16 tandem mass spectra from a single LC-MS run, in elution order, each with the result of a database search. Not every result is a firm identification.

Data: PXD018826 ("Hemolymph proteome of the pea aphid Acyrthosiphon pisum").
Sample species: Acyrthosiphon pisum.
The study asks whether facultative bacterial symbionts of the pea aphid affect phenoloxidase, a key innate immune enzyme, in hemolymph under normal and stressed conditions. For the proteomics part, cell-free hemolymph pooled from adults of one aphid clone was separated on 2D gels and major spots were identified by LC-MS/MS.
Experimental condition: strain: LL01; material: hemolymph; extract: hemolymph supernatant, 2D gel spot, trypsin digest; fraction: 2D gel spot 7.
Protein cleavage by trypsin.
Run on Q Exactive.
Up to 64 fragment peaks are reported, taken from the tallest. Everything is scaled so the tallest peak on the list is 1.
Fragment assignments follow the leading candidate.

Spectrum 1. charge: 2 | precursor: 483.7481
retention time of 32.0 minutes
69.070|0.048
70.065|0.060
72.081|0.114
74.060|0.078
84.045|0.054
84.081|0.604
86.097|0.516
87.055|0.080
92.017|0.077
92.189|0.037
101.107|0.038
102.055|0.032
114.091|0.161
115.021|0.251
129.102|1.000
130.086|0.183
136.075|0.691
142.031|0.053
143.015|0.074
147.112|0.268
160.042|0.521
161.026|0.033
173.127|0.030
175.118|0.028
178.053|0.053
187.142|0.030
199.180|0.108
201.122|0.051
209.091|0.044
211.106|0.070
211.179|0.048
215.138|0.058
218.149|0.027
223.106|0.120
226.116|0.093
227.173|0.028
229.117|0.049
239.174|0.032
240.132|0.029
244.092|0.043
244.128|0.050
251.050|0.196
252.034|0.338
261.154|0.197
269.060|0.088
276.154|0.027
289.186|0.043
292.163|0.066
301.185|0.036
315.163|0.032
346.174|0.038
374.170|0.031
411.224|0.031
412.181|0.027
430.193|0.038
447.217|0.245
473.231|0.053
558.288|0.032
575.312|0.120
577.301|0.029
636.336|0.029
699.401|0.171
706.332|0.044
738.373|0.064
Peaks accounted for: 147.112 y(1) +K, 261.154 y(2) +N, 447.217 y(4) +GE, 575.312 y(5) +K, 738.373 y(6) +Y, 229.117 b(2) +(+27.99)-IS, 577.301 b(5) +YKG, 706.332 b(6) +E, 129.102 y(1)-H2O, 130.086 y(1)-NH3, 244.128 y(2)-NH3, 430.193 y(4)-NH3, 558.288 y(5)-NH3, 211.106 b(2)-H2O, 374.170 b(3)-H2O, 114.091 a(1), 201.122 a(2), 315.163 int(KGE), 84.045 imm E-H2O, 84.081 imm K-NH3, 86.097 imm L/I, 87.055 imm N, 101.107 imm K, 102.055 imm E, 136.075 imm Y
Sequences that fit:
1. (+27.99)-ISYKGENK | good
PTMs: formylation on the N-terminus | Error: -0.2 ppm | Bonds covered: 6 of 7

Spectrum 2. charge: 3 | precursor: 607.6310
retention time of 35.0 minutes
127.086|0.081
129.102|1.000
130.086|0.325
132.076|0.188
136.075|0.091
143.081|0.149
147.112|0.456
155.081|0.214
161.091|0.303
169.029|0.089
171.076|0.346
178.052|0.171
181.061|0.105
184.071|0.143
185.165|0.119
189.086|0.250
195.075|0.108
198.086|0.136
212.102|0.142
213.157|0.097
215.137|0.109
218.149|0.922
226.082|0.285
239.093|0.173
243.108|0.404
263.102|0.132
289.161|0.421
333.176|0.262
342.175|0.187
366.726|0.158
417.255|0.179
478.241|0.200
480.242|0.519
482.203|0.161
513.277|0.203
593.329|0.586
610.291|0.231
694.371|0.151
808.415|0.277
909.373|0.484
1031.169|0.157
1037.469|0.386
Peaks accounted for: 147.112 y(1) +K, 218.149 y(2) +A, 333.176 y(3) +D, 480.242 y(4) +F, 593.329 y(5) +I, 694.371 y(6) +T, 808.415 y(7) +N, 129.102 y(1)-H2O, 130.086 y(1)-NH3, 342.175 int(NQV)
Sequences that fit:
1. KNQVAM(+15.99)NPNNTIFDAK | good
PTMs: oxidation on M6 | Error: -9.6 ppm | Bonds covered: 7 of 15

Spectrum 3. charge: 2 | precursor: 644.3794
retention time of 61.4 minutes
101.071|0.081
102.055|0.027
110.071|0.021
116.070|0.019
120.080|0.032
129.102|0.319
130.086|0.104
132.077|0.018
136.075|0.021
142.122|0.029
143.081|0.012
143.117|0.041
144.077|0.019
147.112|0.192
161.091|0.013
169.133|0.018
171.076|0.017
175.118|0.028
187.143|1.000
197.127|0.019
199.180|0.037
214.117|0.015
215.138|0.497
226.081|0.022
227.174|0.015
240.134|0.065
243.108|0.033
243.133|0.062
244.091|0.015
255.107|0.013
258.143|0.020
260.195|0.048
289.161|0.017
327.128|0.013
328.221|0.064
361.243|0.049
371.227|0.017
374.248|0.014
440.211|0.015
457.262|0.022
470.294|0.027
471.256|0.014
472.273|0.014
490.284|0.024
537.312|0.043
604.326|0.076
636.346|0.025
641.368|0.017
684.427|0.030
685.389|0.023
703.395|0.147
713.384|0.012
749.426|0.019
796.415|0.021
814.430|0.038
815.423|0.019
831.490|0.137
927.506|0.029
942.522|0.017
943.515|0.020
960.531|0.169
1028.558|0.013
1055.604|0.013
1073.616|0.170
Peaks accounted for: 147.112 y(1) +K, 260.195 y(2) +I, 361.243 y(3) +T, 490.284 y(4) +E, 604.326 y(5) +N, 703.395 y(6) +V, 831.490 y(7) +K, 960.531 y(8) +E, 1073.616 y(9) +L, 537.312 y(9) 2+, 215.138 b(2) +TI, 328.221 b(3) +L, 457.262 b(4) +E, 684.427 b(6) +KV, 927.506 b(8) +NE, 1028.558 b(9) +T, 129.102 y(1)-H2O, 130.086 y(1)-NH3, 472.273 y(4)-H2O, 685.389 y(6)-H2O, 942.522 y(8)-H2O, 1055.604 y(9)-H2O, 197.127 b(2)-H2O, 187.143 a(2), 199.180 int(IL-CO), 214.117 int(VN), 226.081 int(NE-H2O), 227.174 int(IL), 240.134 int(EK-H2O), 243.133 int(LE), 244.091 int(NE), 258.143 int(EK), 371.227 int(LEK), 470.294 int(LEKV), 471.256 int(EKVN), 102.055 imm E
Sequences that fit:
1. TILEKVNETIK | firm
PTMs: none | Error: -0.2 ppm | Bonds covered: 9 of 10

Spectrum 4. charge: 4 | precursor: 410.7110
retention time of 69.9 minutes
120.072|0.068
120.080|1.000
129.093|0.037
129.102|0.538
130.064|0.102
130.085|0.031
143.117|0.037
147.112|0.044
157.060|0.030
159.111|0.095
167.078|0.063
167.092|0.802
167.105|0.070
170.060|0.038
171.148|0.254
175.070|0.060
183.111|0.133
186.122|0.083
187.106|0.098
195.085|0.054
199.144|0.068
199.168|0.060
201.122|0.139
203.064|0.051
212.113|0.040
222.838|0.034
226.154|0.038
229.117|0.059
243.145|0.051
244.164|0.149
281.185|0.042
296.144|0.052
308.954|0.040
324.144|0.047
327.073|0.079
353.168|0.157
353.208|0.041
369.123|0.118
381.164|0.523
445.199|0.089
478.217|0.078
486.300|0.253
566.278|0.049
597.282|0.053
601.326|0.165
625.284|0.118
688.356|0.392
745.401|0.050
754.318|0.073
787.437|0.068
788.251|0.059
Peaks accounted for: 147.112 y(1) +K, 244.164 y(2) +P, 486.300 y(5) +GGK, 601.326 y(6) +D, 688.356 y(7) +S, 195.085 b(1) +(+57.02)-H, 381.164 b(2) +W, 478.217 b(3) +P, 625.284 b(4) +F, 754.318 b(5) +E, 129.102 y(1)-H2O, 130.085 y(1)-NH3, 226.154 y(2)-H2O, 167.092 a(1), 353.168 a(2), 159.111 int(VS-CO), 171.148 int(VV-CO), 175.070 int(SD-CO), 186.122 int(GK), 187.106 int(VS), 199.144 int(VV), 201.122 int(EV-CO), 203.064 int(SD), 229.117 int(EV), 243.145 int(GGK), 120.080 imm F
Sequences that fit:
1. (+57.02)-HWPFEVVSDGGKPK | fair
2. H(+57.02)WPFEVVSDGGKPK | speculative
The fragments leave the site open.

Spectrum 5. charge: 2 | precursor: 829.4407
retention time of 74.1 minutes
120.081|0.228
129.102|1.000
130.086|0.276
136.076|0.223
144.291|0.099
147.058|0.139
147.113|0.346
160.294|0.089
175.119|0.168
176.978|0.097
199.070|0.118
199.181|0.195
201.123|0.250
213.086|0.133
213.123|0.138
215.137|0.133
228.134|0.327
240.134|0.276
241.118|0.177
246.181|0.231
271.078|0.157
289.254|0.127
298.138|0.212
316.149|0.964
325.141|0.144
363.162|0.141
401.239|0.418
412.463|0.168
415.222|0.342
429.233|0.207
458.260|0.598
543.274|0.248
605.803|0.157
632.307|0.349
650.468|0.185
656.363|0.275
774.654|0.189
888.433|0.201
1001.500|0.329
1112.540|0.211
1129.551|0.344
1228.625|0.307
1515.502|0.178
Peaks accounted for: 147.113 y(1) +K, 246.181 y(2) +V, 458.260 y(4) +PD, 632.307 y(5) +C(+71.04), 1001.500 y(8) +IQQ, 1228.625 y(10) +VQ, 201.123 b(2) +IS, 316.149 b(3) +D, 429.233 b(4) +I, 656.363 b(6) +VQ, 129.102 y(1)-H2O, 130.086 y(1)-NH3, 1112.540 y(9)-NH3, 298.138 b(3)-H2O, 401.239 a(4), 213.086 int(PD), 228.134 int(VQ)
Sequences that fit:
1. ISDIVQIQQC(+71.04)PDVK picked at isotope +1 | firm
PTMs: propionamide on C10 | Bonds covered: 8 of 13

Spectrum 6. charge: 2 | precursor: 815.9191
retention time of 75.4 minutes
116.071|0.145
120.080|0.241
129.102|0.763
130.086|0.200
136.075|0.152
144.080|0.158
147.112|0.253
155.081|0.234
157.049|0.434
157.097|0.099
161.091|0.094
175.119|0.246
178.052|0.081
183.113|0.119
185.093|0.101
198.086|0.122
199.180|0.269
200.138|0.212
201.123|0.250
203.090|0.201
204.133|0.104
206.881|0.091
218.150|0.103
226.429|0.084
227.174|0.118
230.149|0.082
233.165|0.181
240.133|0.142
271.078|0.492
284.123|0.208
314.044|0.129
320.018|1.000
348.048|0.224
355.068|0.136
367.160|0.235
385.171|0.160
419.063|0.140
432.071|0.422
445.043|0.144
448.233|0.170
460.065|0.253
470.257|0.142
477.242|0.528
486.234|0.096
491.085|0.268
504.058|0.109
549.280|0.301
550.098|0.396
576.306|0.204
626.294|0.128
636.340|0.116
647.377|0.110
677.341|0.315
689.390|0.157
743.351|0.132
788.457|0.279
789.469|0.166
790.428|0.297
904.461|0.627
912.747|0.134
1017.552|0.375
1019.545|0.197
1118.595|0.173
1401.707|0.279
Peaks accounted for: 175.119 y(1) +R, 448.233 y(3) +C(+71.04)V, 549.280 y(4) +T, 677.341 y(5) +Q, 790.428 y(6) +L, 904.461 y(7) +N, 1017.552 y(8) +I, 1118.595 y(9) +T, 1401.707 y(12) +PGE, 201.123 a(2), 284.123 int(PGE), 385.171 int(PGET)
Sequences that fit:
1. EVPGETINLQTC(+71.04)VR picked at isotope +1 | firm
PTMs: propionamide on C12 | Bonds covered: 9 of 13

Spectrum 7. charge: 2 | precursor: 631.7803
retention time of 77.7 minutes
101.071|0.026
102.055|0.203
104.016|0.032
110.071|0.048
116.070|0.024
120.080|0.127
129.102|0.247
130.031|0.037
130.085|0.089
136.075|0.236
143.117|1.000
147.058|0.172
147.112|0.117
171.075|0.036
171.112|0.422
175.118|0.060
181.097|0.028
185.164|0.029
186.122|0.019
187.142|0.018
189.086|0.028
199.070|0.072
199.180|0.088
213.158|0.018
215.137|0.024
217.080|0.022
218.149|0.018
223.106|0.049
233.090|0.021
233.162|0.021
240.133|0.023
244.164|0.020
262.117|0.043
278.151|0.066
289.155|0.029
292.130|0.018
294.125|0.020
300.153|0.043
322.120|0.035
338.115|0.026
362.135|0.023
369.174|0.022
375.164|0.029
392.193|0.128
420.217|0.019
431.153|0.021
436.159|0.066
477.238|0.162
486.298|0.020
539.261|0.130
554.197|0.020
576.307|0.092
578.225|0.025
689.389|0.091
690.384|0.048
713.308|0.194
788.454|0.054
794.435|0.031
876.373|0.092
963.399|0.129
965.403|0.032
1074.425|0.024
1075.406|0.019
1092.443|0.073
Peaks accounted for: 147.112 y(1) +K, 278.151 y(2) +M, 392.193 y(3) +N, 539.261 y(4) +F, 713.308 y(5) +C(+71.04), 876.373 y(6) +Y, 963.399 y(7) +S, 1092.443 y(8) +E, 171.112 b(2) +GL, 300.153 b(3) +E, 129.102 y(1)-H2O, 130.085 y(1)-NH3, 375.164 y(3)-NH3, 1074.425 y(8)-H2O, 1075.406 y(8)-NH3, 369.174 b(4)-H2O, 143.117 a(2), 189.086 int(ES-CO), 199.070 int(ES-H2O), 217.080 int(ES), 262.117 int(FN), 294.125 int(C(+71.04)F-CO), 322.120 int(C(+71.04)F), 338.115 int(YC(+71.04)), 436.159 int(C(+71.04)FN), 102.055 imm E, 120.080 imm F, 136.075 imm Y
Sequences that fit:
1. GLESYC(+71.04)FNMK | firm
PTMs: propionamide on C6 | Error: -0.9 ppm | Bonds covered: 8 of 9

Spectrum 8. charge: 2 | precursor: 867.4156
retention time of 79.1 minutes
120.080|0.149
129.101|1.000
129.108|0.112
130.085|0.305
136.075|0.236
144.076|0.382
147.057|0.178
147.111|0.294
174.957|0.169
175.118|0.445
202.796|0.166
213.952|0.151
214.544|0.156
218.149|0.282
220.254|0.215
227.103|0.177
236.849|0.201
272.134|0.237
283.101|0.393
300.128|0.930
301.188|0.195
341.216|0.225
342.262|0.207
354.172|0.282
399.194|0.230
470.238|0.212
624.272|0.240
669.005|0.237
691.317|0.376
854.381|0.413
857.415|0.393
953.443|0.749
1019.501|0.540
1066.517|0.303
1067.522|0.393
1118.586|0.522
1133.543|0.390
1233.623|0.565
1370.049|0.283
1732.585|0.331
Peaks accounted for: 147.111 y(1) +K, 218.149 y(2) +A, 1019.501 y(9), 1133.543 y(10) +N, 300.128 b(2) +(+57.02)-NQ, 399.194 b(3) +V, 470.238 b(4) +A, 129.101 y(1)-H2O, 130.085 y(1)-NH3, 624.272 y(11)-NH3 2+, 283.101 b(2)-NH3, 144.076 a(1), 272.134 a(2), 120.080 imm F
Sequences that fit:
1. (+57.02)-NQVAMNPNNTIFDAK | fair

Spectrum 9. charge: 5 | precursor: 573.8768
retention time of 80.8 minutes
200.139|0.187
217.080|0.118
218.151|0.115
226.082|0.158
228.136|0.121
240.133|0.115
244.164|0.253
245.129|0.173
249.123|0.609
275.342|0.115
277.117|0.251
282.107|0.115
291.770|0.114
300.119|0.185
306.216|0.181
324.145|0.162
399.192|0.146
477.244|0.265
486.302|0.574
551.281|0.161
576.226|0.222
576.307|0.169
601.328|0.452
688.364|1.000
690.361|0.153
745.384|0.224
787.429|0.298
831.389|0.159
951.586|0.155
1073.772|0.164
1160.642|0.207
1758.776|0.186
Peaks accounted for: 244.164 y(2) +PK, 486.302 y(5) +GGK, 601.328 y(6) +D, 688.364 y(7) +S, 787.429 y(8) +V, 277.117 b(2) +FE, 576.226 b(5)-H2O, 249.123 a(2), 200.139 int(VQ-CO), 217.080 int(DT), 228.136 int(VQ), 245.129 int(PF), 324.145 int(HW)
Sequences that fit:
1. FEDTTVQADM(+15.99)KHWPFEVVSDGGKPK picked at isotope +1 | fair

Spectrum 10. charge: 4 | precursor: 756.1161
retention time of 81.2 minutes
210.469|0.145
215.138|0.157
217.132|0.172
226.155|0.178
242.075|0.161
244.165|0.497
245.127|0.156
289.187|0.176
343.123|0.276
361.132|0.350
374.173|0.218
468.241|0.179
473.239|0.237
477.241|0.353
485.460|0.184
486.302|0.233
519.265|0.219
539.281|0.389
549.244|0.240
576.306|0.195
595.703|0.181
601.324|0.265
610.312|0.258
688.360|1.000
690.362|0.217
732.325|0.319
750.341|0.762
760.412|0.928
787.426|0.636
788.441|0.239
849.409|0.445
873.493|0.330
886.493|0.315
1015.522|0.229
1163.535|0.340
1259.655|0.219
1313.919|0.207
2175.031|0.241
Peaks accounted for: 244.165 y(2) +PK, 486.302 y(5) +GGK, 601.324 y(6) +D, 688.360 y(7) +S, 787.426 y(8) +V, 886.493 y(9) +V, 1015.522 y(10) +E, 1259.655 y(12) +PF, 750.341 b(6), 849.409 b(7) +V, 1163.535 b(10) +QAD, 226.155 y(2)-H2O, 732.325 b(6)-H2O, 217.132 int(PF-CO), 245.127 int(PF), 374.173 int(PFE), 473.239 int(PFEV)
Sequences that fit:
1. RFEDTTVQADM(+15.99)KHWPFEVVSDGGKPK picked at isotope +1 | fair

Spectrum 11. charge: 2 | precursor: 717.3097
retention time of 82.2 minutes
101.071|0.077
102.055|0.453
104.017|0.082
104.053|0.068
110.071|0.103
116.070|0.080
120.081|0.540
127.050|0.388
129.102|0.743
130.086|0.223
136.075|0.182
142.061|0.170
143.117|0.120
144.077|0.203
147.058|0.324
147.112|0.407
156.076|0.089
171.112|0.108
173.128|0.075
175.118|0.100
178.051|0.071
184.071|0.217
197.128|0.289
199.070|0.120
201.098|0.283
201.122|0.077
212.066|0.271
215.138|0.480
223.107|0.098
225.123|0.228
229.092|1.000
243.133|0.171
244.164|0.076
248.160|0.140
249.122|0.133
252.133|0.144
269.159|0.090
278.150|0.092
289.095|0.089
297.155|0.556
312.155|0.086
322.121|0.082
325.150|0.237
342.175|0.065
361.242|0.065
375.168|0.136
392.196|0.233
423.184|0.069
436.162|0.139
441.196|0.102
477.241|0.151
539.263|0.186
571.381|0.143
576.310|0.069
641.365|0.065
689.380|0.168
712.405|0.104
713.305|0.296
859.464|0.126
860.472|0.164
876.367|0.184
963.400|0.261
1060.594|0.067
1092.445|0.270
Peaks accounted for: 147.112 y(1) +K, 278.150 y(2) +M, 392.196 y(3) +N, 539.263 y(4) +F, 713.305 y(5) +C(+71.04), 876.367 y(6) +Y, 963.400 y(7) +S, 1092.445 y(8) +E, 229.092 b(2) +(+57.02)-NG, 342.175 b(3) +L, 129.102 y(1)-H2O, 130.086 y(1)-NH3, 375.168 y(3)-NH3, 212.066 b(2)-NH3, 325.150 b(3)-NH3, 144.077 a(1), 201.098 a(2), 143.117 int(GL-CO), 171.112 int(GL), 215.138 int(LE-CO), 225.123 int(LE-H2O), 243.133 int(LE), 322.121 int(C(+71.04)F), 436.162 int(C(+71.04)FN), 102.055 imm E, 104.053 imm M, 120.081 imm F, 136.075 imm Y
Sequences that fit:
1. (+57.02)-NGLESYC(+71.04)FNMK | tentative

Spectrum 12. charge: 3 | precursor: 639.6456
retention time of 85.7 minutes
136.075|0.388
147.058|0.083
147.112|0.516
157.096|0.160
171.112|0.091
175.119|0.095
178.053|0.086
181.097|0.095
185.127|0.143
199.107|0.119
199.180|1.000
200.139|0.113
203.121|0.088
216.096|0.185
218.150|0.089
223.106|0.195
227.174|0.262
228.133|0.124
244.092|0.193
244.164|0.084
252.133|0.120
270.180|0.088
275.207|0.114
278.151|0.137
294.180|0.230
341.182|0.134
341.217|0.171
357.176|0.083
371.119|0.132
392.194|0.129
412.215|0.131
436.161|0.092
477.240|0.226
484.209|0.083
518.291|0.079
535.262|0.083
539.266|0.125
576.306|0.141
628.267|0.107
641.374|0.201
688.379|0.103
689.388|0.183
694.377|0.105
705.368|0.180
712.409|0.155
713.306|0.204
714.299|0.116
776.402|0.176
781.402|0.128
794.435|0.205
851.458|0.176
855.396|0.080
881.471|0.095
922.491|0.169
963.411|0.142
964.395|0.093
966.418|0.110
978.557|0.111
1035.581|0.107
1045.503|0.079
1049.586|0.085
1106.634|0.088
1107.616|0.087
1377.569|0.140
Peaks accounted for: 147.112 y(1) +K, 278.151 y(2) +M, 392.194 y(3) +N, 539.266 y(4) +F, 713.306 y(5) +C(+71.04), 963.411 y(7) +SY, 1377.569 y(11), 157.096 b(2) +GV, 270.180 b(3) +I, 341.217 b(4) +A, 694.377 b(8)-H2O, 436.161 int(C(+71.04)FN), 136.075 imm Y
Sequences that fit:
1. GVIAAKN(+0.98)GLESYC(+71.04)FNMK | good
PTMs: deamidation on N7 and propionamide on C13 | Error: -1.2 ppm | Bonds covered: 10 of 16

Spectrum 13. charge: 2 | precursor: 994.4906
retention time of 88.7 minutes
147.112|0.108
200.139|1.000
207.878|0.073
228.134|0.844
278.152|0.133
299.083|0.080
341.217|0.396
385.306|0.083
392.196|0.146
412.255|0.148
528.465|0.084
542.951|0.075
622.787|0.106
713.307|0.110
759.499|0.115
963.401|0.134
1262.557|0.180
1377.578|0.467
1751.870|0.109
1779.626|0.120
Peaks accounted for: 147.112 y(1) +K, 278.152 y(2) +M, 392.196 y(3) +N, 713.307 y(5) +C(+71.04)F, 963.401 y(7) +SY, 1262.557 y(10) +GLE, 1377.578 y(11) +N(+0.98), 228.134 b(2) +NI, 341.217 b(3) +I, 412.255 b(4) +A, 200.139 a(2)
Sequences that fit:
1. NIIAAKN(+0.98)GLESYC(+71.04)FNMK | good
PTMs: deamidation on N7 and propionamide on C13 | Error: +6.2 ppm | Bonds covered: 10 of 16

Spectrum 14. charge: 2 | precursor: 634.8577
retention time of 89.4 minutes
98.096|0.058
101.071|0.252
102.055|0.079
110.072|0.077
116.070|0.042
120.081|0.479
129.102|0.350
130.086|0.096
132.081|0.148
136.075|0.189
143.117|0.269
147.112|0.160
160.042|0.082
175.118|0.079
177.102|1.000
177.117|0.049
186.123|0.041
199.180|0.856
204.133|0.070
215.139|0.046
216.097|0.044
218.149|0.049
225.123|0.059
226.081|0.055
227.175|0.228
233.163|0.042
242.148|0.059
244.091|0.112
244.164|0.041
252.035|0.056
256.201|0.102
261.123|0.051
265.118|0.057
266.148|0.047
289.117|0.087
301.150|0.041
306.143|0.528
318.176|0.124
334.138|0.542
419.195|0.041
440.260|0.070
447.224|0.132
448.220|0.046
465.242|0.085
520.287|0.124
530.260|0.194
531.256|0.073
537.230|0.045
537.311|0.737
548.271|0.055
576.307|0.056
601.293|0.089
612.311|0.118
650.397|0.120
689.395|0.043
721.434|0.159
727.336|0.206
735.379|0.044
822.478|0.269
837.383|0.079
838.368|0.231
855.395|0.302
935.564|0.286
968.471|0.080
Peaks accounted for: 175.118 y(1) +R, 440.260 y(4) +PAP, 537.311 y(5) +P, 650.397 y(6) +I, 721.434 y(7) +A, 822.478 y(8) +T, 935.564 y(9) +L, 334.138 b(2) +(+57.02)-FE, 447.224 b(3) +L, 548.271 b(4) +T, 520.287 y(5)-NH3, 530.260 b(4)-H2O, 601.293 b(5)-H2O, 177.102 a(1), 306.143 a(2), 215.139 int(LT), 266.148 int(PPA), 102.055 imm E, 120.081 imm F
Sequences that fit:
1. (+57.02)-FELTAIPPAPR | fair

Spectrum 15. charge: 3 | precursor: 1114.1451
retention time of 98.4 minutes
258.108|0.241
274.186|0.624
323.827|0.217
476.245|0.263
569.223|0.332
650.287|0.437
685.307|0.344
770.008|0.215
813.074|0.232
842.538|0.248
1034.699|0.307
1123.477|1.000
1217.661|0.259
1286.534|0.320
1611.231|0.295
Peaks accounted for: 274.186 y(2) +VR, 476.245 y(4) +SD, 650.287 y(5) +C(+71.04), 1123.477 y(11), 1286.534 y(12) +Y, 685.307 b(6), 569.223 b(5)-NH3, 258.108 int(EQ)
Sequences that fit:
1. QAEQEVPSFLDGAGGSYGGDSYGGSSNAC(+71.04)SDVR picked at isotope +2 | tentative

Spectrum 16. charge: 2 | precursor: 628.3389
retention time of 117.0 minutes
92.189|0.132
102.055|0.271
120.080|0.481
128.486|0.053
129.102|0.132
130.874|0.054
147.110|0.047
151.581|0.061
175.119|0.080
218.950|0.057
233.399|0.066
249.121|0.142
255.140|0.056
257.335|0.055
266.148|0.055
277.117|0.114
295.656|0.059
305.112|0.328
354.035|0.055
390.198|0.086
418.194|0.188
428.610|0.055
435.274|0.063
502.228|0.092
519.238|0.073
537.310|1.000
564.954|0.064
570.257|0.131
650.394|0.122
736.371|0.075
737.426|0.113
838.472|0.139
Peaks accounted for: 175.119 y(1) +R, 537.310 y(5), 650.394 y(6) +I, 737.426 y(7) +S, 838.472 y(8) +T, 305.112 b(2) +(+27.99)-FE, 418.194 b(3) +L, 519.238 b(4) +T, 255.140 y(2)-NH3, 277.117 a(2), 390.198 a(3), 266.148 int(PPA), 102.055 imm E, 120.080 imm F
Sequences that fit:
1. (+27.99)-FELTSIPPAPR | good
PTMs: formylation on the N-terminus | Error: +1.9 ppm | Bonds covered: 6 of 10